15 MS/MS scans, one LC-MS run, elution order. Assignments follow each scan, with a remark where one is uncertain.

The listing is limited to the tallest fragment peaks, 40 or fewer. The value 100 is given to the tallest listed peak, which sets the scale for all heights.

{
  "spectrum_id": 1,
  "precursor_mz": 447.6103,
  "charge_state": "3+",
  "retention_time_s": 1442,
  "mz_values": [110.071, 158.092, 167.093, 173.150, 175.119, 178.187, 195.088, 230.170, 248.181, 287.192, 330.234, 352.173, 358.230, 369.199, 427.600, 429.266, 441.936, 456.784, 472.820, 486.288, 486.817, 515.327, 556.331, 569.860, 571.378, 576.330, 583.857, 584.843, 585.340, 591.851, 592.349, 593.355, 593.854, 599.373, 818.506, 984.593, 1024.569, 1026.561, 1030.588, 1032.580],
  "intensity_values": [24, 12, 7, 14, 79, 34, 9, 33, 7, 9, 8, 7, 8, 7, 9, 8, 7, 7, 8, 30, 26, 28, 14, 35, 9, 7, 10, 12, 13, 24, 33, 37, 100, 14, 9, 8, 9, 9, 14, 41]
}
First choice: not identified
Neutral mass: 1339.809 Da

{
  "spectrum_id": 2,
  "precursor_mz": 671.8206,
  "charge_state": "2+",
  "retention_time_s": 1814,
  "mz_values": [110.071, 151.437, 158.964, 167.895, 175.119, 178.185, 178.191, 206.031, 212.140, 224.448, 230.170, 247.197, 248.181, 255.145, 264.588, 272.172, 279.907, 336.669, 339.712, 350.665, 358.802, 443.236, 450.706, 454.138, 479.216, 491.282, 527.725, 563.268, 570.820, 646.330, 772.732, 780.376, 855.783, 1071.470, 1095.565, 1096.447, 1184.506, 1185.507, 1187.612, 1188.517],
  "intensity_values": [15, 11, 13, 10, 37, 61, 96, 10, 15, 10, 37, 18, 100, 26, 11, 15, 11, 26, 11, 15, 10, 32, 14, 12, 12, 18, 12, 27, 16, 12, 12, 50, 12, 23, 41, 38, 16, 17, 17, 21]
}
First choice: (tmt)-W(diox)DHAEGNPR
Estimated confidence: 90%
Other possibilities: nothing close
Share of listed intensity explained: 31%
Neutral mass: 1341.627 Da
Annotation: y7 = 780.38 | intact tag = 230.17 | y1 = 175.12 | y4 = 443.24 | b2 = 563.27 | y2-NH3 = 255.15 | b7 = 1071.47 | immonium H = 110.07 | y2 = 272.17 | b5++ = 450.71 | b7-NH3++ = 527.73 | b6++ = 479.22

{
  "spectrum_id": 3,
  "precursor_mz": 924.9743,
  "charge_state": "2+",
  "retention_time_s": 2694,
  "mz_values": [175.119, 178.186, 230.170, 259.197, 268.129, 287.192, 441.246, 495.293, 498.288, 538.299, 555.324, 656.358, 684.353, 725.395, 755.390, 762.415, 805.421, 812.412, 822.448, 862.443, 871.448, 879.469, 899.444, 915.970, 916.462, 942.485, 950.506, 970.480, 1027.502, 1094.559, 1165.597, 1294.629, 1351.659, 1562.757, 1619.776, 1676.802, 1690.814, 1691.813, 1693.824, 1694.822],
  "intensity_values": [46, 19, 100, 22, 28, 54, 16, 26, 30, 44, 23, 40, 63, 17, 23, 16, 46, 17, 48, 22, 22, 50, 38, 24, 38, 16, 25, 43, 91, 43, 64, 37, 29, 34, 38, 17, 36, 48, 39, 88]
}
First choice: (tmt)-GPNGEAGSAGPP(ox)GPP(ox)GLR
Estimated confidence: 70%
Other possibilities: nothing close
Neutral mass: 1847.934 Da
Annotation: intact tag = 230.17 | b10 = 1027.50 | y13 = 1165.60 | b5 = 684.35 | b1 = 287.19 | y9 = 879.47 | y8 = 822.45 | y8-NH3 = 805.42 | y1 = 175.12 | y5-NH3 = 538.30 | b9 = 970.48 | y12 = 1094.56 | a5 = 656.36 | precursor-NH3++ = 916.46 | b8 = 899.44 | b13 = 1294.63 | y17 = 1562.76 | b3 = 498.29 | y15 = 1351.66 | GPP(ox) internal = 268.13 | y10 = 950.51 | precursor-H2O++ = 915.97 | y5 = 555.32 | b6 = 755.39 | a1 = 259.20 | y9-NH3 = 862.44 | a8 = 871.45 | b7 = 812.41 | y7 = 725.40 | a9 = 942.49 | y4-NH3 = 441.25

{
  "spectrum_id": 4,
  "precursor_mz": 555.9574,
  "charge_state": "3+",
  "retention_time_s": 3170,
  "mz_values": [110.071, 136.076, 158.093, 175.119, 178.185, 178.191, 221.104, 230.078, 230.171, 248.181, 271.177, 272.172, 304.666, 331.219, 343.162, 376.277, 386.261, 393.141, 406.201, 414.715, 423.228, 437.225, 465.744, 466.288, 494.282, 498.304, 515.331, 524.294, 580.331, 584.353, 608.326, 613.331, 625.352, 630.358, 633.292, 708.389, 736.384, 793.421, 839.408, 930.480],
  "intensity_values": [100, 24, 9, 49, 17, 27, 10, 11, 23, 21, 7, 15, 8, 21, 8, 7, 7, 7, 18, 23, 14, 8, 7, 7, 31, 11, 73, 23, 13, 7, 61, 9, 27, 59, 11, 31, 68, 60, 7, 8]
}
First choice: (tmt)-TYNQHYN(deam)NLLR
Estimated confidence: 99%
Other possibilities: nothing close
Share of listed intensity explained: 76%
Neutral mass: 1664.850 Da
Annotation: immonium H = 110.07 | y4 = 515.33 | b4 = 736.38 | b3 = 608.33 | y6 = 793.42 | y5 = 630.36 | y1 = 175.12 | b2 = 494.28 | a4 = 708.39 | immonium Y = 136.08 | intact tag = 230.17 | b1 = 331.22 | a3 = 580.33 | y4-NH3 = 498.30 | N(deam)N internal = 230.08 | b8++ = 633.29 | y1-NH3 = 158.09 | y5-NH3 = 613.33 | b5++ = 437.23 | N(deam)NL internal = 343.16 | y7 = 930.48 | y2-NH3 = 271.18 | y7++ = 465.74 | a2 = 466.29 | YN(deam)N internal = 393.14

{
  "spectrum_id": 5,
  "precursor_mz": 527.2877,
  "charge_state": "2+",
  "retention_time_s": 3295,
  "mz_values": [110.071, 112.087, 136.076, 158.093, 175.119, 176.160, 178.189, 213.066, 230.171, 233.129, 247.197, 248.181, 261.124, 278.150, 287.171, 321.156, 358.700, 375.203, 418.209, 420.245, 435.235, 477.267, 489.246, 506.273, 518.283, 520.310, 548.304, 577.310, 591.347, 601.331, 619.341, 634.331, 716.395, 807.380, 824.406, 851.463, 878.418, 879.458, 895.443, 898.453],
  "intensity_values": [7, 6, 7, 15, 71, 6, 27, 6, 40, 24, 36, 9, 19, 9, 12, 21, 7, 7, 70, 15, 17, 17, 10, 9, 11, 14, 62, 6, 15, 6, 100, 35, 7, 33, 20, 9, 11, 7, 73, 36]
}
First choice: (tmt)-W(kyn)GAAPYR
Estimated confidence: 90%
Other possibilities: nothing close
Share of listed intensity explained: 67%
Neutral mass: 1052.561 Da
Annotation: b4 = 619.34 | y1 = 175.12 | y3-NH3 = 418.21 | b3 = 548.30 | intact tag = 230.17 | y6 = 634.33 | PY-CO internal = 233.13 | y2-NH3 = 321.16 | PY internal = 261.12 | b2 = 477.27 | y3 = 435.24 | y1-NH3 = 158.09 | a4 = 591.35 | b1 = 420.25 | a3 = 520.31 | precursor-H2O++ = 518.28 | y4-NH3 = 489.25 | y4 = 506.27 | a6 = 851.46 | b6 = 879.46 | immonium Y = 136.08 | b5 = 716.40 | immonium R-NH3 = 112.09 | b4-H2O = 601.33 | y5 = 577.31

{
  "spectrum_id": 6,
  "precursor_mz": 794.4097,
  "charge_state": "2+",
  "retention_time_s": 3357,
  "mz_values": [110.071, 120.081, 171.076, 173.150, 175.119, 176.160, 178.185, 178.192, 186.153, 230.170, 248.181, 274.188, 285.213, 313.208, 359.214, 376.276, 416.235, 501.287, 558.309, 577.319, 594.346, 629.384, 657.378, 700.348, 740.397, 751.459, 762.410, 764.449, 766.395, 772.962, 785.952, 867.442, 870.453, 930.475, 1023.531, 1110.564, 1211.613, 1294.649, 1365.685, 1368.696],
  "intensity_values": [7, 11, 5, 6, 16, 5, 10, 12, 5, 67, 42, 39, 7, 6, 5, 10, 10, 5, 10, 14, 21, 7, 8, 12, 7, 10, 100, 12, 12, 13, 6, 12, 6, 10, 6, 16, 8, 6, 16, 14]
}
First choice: (tmt)-M(ox)TSGVTGDW(diox)K(tmt)
Estimated confidence: 90%
Other possibilities: nothing close
Share of listed intensity explained: 50%
Neutral mass: 1586.805 Da
Annotation: precursor-CH4SO++ = 762.41 | intact tag = 230.17 | y2 = 594.35 | y8 = 1110.56 | y2-NH3 = 577.32 | y5 = 867.44 | y4 = 766.40 | b4-CH4SO = 558.31 | b8-CH4SO = 930.48 | y1 = 376.28 | b5-CH4SO = 657.38 | y9 = 1211.61 | y7 = 1023.53 | b3-CH4SO = 501.29

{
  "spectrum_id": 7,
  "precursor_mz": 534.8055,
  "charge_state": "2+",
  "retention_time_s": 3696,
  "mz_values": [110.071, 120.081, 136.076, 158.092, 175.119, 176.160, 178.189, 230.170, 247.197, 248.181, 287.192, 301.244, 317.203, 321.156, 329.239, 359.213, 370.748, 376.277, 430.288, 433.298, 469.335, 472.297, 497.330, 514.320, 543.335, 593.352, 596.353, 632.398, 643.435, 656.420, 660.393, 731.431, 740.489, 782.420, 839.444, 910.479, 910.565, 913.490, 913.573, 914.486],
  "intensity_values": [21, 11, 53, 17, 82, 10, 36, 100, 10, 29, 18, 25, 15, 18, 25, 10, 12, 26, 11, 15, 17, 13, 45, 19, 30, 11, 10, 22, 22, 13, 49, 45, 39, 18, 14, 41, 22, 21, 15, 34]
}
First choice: (tmt)-GPLYAYR
Estimated confidence: 98%
Other possibilities: nothing close
Share of listed intensity explained: 46%
Neutral mass: 1067.596 Da
Annotation: intact tag = 230.17 | y1 = 175.12 | immonium Y = 136.08 | b4 = 660.39 | b3 = 497.33 | b5 = 731.43 | a4 = 632.40 | y2-NH3 = 321.16 | b1 = 287.19 | y6 = 782.42 | y1-NH3 = 158.09 | a3 = 469.34

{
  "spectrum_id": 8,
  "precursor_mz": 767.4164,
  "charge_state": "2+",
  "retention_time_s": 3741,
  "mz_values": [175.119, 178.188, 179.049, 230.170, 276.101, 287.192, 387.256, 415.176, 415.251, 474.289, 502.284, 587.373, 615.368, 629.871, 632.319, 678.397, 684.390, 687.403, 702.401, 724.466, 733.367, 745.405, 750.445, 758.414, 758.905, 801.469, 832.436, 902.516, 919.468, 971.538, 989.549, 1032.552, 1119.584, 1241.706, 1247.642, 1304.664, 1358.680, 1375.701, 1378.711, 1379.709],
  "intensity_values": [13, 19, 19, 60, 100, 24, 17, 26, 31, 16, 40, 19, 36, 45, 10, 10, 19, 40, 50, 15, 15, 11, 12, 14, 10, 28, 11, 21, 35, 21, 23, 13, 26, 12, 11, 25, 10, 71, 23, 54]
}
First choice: (tmt)-GQSISVTSIRPC(cam)
Estimated confidence: 99%
Other possibilities: nothing close
Share of listed intensity explained: 72%
Neutral mass: 1532.818 Da
Annotation: y2 = 276.10 | intact tag = 230.17 | b5 = 702.40 | b10++ = 629.87 | b3 = 502.28 | b4 = 615.37 | y8 = 919.47 | b2 = 415.25 | b6 = 801.47 | y10 = 1119.58 | y3-NH3 = 415.18 | b1 = 287.19 | b8 = 989.55 | b7 = 902.52 | b8-H2O = 971.54 | b5-H2O = 684.39 | a4 = 587.37 | y1 = 179.05 | a2 = 387.26 | a3 = 474.29 | y6 = 733.37 | precursor-H2O++ = 758.41 | y9 = 1032.55 | b10-NH3 = 1241.71 | y11 = 1247.64 | y7 = 832.44 | y5 = 632.32 | precursor-NH3++ = 758.91 | b11++ = 678.40

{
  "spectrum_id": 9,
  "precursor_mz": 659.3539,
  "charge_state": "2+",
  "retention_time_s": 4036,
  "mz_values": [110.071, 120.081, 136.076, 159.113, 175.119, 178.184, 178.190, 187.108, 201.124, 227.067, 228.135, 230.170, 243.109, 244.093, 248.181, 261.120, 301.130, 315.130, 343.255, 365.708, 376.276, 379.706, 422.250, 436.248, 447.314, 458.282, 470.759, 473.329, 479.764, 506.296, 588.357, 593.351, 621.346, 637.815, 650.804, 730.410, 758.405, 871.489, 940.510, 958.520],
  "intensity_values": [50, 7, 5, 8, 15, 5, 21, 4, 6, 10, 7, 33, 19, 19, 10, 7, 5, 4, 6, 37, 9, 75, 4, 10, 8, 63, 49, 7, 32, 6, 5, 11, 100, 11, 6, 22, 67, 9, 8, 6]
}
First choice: (tmt)-LDYHISVQN
Estimated confidence: 99%
Other possibilities: nothing close
Share of listed intensity explained: 79%
Neutral mass: 1316.693 Da
Annotation: b3 = 621.35 | b4++ = 379.71 | b4 = 758.41 | b2 = 458.28 | immonium H = 110.07 | b6-H2O++ = 470.76 | intact tag = 230.17 | b6++ = 479.76 | a4 = 730.41 | y2-H2O = 243.11 | y2-NH3 = 244.09 | a3 = 593.35 | b5++ = 436.25 | b5 = 871.49 | SV-CO internal = 159.11 | b6-H2O = 940.51 | y2 = 261.12 | VQ internal = 228.14 | b1 = 343.26 | b6 = 958.52 | IS internal = 201.12 | immonium Y = 136.08 | YH internal = 301.13 | SV internal = 187.11

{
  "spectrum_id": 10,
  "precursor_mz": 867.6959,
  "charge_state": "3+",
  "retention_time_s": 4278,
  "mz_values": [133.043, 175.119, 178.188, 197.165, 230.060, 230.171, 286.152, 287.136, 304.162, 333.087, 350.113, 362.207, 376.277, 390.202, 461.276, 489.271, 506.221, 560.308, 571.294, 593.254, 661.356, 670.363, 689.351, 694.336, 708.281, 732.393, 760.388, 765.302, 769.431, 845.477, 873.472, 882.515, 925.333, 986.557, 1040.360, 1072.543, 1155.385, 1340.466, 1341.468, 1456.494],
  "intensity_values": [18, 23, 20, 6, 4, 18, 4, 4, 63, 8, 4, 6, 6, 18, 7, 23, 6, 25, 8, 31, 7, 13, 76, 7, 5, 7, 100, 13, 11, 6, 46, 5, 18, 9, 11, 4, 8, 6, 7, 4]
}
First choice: (tmt)-C(cam)VAEALLC(cam)N(deam)GQDDC(cam)GDSSDER
Estimated confidence: 98%
Other possibilities: nothing close
Share of listed intensity explained: 86%
Neutral mass: 2600.066 Da
Annotation: b5 = 760.39 | b4 = 689.35 | y2 = 304.16 | b6 = 873.47 | y5 = 593.25 | b3 = 560.31 | y1 = 175.12 | b2 = 489.27 | immonium C(cam) = 133.04 | b1 = 390.20 | y8 = 925.33 | intact tag = 230.17 | y7 = 765.30 | y9 = 1040.36 | b7 = 986.56 | y10 = 1155.39 | C(cam)N(deam)G internal = 333.09 | a4 = 661.36 | y12 isotope = 1341.47 | a2 = 461.28 | a5 = 732.39 | y12 = 1340.47 | a6 = 845.48 | y4 = 506.22 | a1 = 362.21 | y6 = 708.28 | y2-H2O = 286.15 | y2-NH3 = 287.14

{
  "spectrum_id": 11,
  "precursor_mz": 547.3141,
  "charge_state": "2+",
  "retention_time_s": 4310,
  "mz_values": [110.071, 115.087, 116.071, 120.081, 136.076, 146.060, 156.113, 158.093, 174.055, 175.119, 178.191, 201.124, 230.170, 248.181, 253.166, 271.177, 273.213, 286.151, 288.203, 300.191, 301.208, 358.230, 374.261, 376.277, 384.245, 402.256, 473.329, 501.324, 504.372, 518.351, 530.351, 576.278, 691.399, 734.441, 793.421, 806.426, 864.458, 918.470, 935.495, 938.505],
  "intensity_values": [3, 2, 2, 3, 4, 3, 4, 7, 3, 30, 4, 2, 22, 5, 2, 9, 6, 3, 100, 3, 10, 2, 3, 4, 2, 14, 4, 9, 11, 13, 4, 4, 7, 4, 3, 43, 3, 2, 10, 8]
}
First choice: (tmt)-ATVW(kyn)DLR
Estimated confidence: 90%
Other possibilities: nothing close
Share of listed intensity explained: 73%
Neutral mass: 1092.614 Da
Annotation: y2 = 288.20 | b5 = 806.43 | y1 = 175.12 | intact tag = 230.17 | b2 = 402.26 | b1 = 301.21 | b3 = 501.32 | y2-NH3 = 271.18 | y1-NH3 = 158.09 | b4 = 691.40 | a1 = 273.21 | y4-NH3 = 576.28 | a3 = 473.33 | y6 = 793.42 | a2 = 374.26 | TV internal = 201.12 | b2-H2O = 384.25

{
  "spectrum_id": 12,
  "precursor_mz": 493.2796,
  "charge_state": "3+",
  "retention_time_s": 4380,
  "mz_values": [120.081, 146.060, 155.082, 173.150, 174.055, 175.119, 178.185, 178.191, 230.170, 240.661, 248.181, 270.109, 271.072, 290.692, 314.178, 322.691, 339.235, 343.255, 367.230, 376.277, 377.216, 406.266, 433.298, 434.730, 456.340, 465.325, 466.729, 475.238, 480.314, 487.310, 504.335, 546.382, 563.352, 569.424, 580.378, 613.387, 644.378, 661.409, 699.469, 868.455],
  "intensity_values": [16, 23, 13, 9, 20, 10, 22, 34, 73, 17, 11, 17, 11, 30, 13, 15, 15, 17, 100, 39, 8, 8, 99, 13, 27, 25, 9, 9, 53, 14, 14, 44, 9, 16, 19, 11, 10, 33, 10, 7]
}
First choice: (tmt)-HLM(ox)W(kyn)DLGK(tmt)
Estimated confidence: 90%
Other possibilities: nothing close
Share of listed intensity explained: 57%
Neutral mass: 1476.817 Da
Annotation: b1 = 367.23 | y2 = 433.30 | intact tag = 230.17 | b2 = 480.31 | y3 = 546.38 | y1 = 376.28 | y4 = 661.41 | b2++ = 240.66 | a1 = 339.24 | y4-NH3++ = 322.69 | b3++ = 314.18 | y4-NH3 = 644.38 | b3-CH4SO = 563.35 | b5++ = 466.73 | b5-CH4SO = 868.46

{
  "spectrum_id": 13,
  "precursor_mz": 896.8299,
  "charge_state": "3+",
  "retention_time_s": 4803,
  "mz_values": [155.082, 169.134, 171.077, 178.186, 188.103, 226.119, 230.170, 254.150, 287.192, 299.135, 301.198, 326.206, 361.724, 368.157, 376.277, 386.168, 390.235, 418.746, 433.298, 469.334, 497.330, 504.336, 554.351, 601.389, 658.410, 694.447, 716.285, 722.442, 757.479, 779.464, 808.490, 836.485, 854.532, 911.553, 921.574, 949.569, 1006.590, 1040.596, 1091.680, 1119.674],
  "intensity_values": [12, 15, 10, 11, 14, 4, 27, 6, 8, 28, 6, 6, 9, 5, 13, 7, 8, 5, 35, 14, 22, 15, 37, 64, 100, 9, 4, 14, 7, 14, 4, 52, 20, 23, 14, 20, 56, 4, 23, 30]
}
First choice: (tmt)-GPLGPAGGIGLP(ox)GQSGSEGPVGPAGK(tmt)
Estimated confidence: 65%
Other possibilities: nothing close
Neutral mass: 2687.468 Da
Annotation: y5 = 658.41 | y4 = 601.39 | b10 = 1006.59 | b8 = 836.49 | b4 = 554.35 | y2 = 433.30 | b11 = 1119.67 | P(ox)GQ internal = 299.14 | intact tag = 230.17 | y8 = 911.55 | a11 = 1091.68 | b3 = 497.33 | y7 = 854.53 | b9 = 949.57 | y3 = 504.34 | a3 = 469.33 | b7 = 779.46 | b6 = 722.44 | a9 = 921.57 | y1 = 376.28 | GP internal = 155.08 | P(ox)G internal = 171.08 | a6 = 694.45 | b1 = 287.19 | P(ox)GQS internal = 386.17 | y6 = 757.48 | y4++ = 301.20 | GPV internal = 254.15 | a8 = 808.49 | GPA internal = 226.12 | y9 = 1040.60

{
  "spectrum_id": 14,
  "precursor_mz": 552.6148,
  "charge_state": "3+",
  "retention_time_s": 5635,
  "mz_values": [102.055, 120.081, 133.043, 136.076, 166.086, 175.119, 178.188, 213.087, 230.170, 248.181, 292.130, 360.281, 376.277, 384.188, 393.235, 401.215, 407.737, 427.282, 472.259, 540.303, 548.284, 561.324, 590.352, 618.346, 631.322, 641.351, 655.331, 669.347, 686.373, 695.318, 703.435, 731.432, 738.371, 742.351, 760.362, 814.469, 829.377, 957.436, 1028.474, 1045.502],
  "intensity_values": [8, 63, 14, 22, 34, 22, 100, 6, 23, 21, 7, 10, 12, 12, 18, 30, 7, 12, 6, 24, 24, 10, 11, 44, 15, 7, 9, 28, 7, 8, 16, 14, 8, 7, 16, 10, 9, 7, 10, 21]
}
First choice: (tmt)-LW(diox)GLTEM(ox)FPER
Estimated confidence: 90%
Other possibilities: nothing close
Share of listed intensity explained: 44%
Neutral mass: 1654.823 Da
Annotation: immonium F = 120.08 | b3 = 618.35 | y3 = 401.22 | y4 = 548.28 | intact tag = 230.17 | y1 = 175.12 | y6-CH4SO = 760.36 | a4 = 703.44 | y5-CH4SO = 631.32 | b4 = 731.43 | y3-NH3 = 384.19 | a3 = 590.35 | b2 = 561.32 | b5-H2O = 814.47 | immonium E = 102.06 | y5 = 695.32

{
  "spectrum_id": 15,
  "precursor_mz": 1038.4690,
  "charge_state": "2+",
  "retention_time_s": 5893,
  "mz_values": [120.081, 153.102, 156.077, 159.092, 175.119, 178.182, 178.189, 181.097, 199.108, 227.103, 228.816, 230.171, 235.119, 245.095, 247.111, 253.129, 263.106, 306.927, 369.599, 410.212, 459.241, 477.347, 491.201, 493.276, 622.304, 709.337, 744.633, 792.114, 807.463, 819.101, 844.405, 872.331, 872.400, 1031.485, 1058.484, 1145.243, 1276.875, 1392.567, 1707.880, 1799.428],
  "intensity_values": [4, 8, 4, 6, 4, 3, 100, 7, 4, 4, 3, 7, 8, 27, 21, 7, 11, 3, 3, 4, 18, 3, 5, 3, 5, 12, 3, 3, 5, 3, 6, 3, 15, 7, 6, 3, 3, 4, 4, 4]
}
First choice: (tmt)-NDYSYWLSTPEPMP(ox)M
Estimated confidence: 40%
Other possibilities: (tmt)-NDYSYWLSTPEPM(ox)PM (prob. 25%); (tmt)-NDYSYWLSTPEPMPM(ox) (prob. 20%); (tmt)-NDYSYWLSTPEP(ox)MPM (prob. 10%)
Neutral mass: 2074.923 Da
Annotation (best match): y2-H2O = 245.10 | b2 = 459.24 | b5 = 872.40 | b4 = 709.34 | y2 = 263.11 | intact tag = 230.17 | a5 = 844.41 | b6 = 1058.48 | immonium W = 159.09 | b3 = 622.30 | y4 = 491.20

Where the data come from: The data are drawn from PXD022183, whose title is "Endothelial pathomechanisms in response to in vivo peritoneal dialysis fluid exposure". The material is from Homo sapiens. The study examines how exposure to conventional glucose-based peritoneal dialysis fluid changes the proteome of peritoneal vascular endothelium. Omental arterioles were micro-dissected from biopsies of children on peritoneal dialysis and of age-matched controls with normal renal function, then compared by TMT multiplexed proteomics; a parallel in vitro endothelial cell model tested dialysis fluid with and without alanyl-glutamine. Micro-dissected arteriolar rings lysed in urea/thiourea/CHAPS buffer, FASP tryptic digestion, TMT 10-plex labelling, pooled, high-pH reverse-phase offline fractionation, low-pH nano-LC-MS/MS with data-dependent top-15 HCD on Orbitrap. The proteins were cleaved with trypsin. Mass spectrometer: Q Exactive. Fragmentation method: HCD.